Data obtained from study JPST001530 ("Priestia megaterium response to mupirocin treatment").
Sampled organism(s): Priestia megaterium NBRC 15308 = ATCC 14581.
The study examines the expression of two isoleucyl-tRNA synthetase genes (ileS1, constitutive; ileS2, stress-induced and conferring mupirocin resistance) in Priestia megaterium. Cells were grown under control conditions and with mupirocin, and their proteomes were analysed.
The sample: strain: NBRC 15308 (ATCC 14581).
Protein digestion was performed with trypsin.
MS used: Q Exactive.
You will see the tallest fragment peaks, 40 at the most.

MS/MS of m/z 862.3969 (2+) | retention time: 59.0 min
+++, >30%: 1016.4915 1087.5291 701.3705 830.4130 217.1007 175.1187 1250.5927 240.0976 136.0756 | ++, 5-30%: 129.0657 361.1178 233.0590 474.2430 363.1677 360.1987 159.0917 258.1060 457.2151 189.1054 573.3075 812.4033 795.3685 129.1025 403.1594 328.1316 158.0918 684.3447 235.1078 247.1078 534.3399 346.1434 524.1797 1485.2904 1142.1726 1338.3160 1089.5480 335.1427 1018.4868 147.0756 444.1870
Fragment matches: imm. Y (136.0756), y1-NH3 (158.0918), imm. W (159.0917), y1 (175.1187), a2 (189.1054), b2 (217.1007), internal-CE (233.0590), internal-YA (235.1078), b3-H2O (328.1316), b3 (346.1434), y3 (360.1987), internal-CEQ (361.1178), internal-QYA (363.1677), internal-WEQ (444.1870), y4-NH3 (457.2151), y4 (474.2430), internal-CEQY (524.1797), y5 (573.3075), y6-NH3 (684.3447), y6 (701.3705), y7-H2O (812.4033), y7 (830.4130), y8 (1016.4915), y9 (1087.5291), y10 (1250.5927)
Peptide call: LCEQYAWEQVNGQR - confident, 99%
Precursor mass error: +0.5 ppm
Backbone bonds with an ion: 11 of 13
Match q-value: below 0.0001